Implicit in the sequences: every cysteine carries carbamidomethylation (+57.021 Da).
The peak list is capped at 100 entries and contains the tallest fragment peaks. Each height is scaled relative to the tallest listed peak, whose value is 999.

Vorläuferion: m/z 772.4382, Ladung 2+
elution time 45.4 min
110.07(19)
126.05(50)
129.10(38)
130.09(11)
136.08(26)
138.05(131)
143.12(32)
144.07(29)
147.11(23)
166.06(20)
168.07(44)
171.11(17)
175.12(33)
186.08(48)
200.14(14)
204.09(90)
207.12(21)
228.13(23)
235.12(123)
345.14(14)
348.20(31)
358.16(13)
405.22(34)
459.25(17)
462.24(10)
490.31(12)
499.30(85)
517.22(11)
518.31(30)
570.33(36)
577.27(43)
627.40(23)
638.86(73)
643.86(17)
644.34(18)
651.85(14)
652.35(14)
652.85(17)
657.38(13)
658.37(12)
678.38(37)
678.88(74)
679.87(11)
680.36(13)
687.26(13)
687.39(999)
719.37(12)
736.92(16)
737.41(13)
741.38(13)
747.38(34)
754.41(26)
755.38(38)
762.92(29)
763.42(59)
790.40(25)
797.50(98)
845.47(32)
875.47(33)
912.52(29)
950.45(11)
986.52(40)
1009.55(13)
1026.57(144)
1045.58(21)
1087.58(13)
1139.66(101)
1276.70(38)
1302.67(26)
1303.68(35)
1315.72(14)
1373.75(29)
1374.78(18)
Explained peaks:
* 175.12 = y(1)
* 499.30 = y(4)
* 627.40 = y(5)
* 797.50 = y(7)
* 912.52 = y(8)
* 1026.57 = y(9)
* 1139.66 = y(10)
* 570.33 = y(10)++
* 1276.70 = y(11)
* 638.86 = y(11)++
* 1373.75 = y(12)
* 687.39 = y(12)++
* 736.92 = y(13)++
* 171.11 = b(2)
* 405.22 = b(4)
* 518.31 = b(5)
* 747.38 = b(7)
* 1045.58 = b(10)
* 1009.55 = y(9)-NH3
* 678.38 = y(12)-H2O++
* 678.88 = y(12)-NH3++
* 143.12 = a(2)
* 490.31 = a(5)
* 763.42 = prec-H2O++
* 200.14 = internal IN-CO
* 207.12 = internal PH-CO
* 228.13 = internal IN
* 235.12 = internal PH
* 348.20 = internal PHI
* 462.24 = internal PHIN
* 577.27 = internal PHIND
* 110.07 = immonium H
Top hit: AVPHINDGLKPVQR (prob. 99%)
Modified residues: none
Elemental formula: C68H114N22O19
Error: -0.8 ppm
Matched intensity: 68%
Cleavages seen: 10 of 13
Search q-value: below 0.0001
Measured neutral mass: 1542.862 Da
Order not fixed by the main ion series: G8-L9, P11-Q13

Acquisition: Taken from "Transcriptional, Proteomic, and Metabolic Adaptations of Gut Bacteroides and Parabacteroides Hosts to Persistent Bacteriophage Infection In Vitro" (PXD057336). Proteolytic enzyme: trypsin. MS/MS on Orbitrap Exploris 480, fragmentation by HCD.